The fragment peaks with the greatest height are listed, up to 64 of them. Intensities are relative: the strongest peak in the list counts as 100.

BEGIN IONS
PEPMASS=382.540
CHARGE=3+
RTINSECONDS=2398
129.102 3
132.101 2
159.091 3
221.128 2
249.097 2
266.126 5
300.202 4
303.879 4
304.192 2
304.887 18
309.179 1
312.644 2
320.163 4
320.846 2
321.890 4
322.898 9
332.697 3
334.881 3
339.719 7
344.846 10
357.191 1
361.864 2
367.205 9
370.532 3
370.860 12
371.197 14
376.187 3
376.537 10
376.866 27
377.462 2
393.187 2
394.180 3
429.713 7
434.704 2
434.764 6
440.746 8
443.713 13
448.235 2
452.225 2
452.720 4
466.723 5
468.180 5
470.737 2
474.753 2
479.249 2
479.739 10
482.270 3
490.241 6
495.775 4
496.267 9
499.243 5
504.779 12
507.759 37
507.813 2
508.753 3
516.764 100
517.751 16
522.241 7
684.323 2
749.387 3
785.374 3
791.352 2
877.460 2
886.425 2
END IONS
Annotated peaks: 132.101 [y1]; 249.097 [b2-NH3]; 266.126 [b2]; 312.644 [b5++]; 339.719 [y5++]; 376.537 [prec-H2O+++]; 376.866 [prec-NH3+++]; 394.180 [b6++]; 434.704 [b7-H2O++]; 440.746 [y7++]; 443.713 [b7++]; 468.180 [b4]; 495.775 [y8-H2O++]; 496.267 [y8-NH3++]; 499.243 [b8-NH3++]; 504.779 [y8++]; 507.759 [b8++]; 886.425 [b7]
Sequence: HQSDRYVKI (99%)
Elemental formula: C50H80N16O15 | Theoretical neutral mass: 1144.5989 Da | Explained intensity: 33% | Cleavages seen: 7 of 8 | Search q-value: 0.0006 | Species: Homo sapiens | Neutral mass: 1144.598 Da

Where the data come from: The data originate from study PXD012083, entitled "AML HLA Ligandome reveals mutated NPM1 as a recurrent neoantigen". This one is from Homo sapiens. Recorded for this sample: material: peripheral blood mononuclear cells; clinical group: acute myeloid leukemia; extract: HLA-bound peptides (immunoprecipitation). Protease digestion: not performed. Dissociation method: CID.